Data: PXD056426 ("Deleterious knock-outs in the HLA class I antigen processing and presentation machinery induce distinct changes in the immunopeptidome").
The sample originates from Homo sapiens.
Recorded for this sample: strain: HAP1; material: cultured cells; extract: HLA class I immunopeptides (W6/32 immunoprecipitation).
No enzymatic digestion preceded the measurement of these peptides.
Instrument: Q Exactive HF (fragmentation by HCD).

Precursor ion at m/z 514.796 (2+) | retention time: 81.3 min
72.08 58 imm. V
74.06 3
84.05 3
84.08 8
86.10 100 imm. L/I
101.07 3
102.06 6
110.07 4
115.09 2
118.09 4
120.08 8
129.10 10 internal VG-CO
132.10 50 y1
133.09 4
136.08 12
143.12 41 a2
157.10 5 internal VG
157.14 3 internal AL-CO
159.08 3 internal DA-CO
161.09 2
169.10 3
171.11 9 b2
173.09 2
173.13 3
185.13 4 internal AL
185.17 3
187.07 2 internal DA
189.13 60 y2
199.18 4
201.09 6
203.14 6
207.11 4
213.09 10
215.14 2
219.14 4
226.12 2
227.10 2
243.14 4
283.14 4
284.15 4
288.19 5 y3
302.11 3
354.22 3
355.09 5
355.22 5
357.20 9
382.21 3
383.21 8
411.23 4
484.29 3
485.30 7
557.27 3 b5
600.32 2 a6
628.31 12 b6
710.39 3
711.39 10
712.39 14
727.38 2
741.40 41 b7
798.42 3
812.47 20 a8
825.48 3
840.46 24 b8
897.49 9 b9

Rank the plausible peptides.
GLDRDALVGL (confidence 0.99)

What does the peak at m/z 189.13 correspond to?
Ion y2 is the peak at m/z 189.13: the last 2 residues (GL), charge 1+.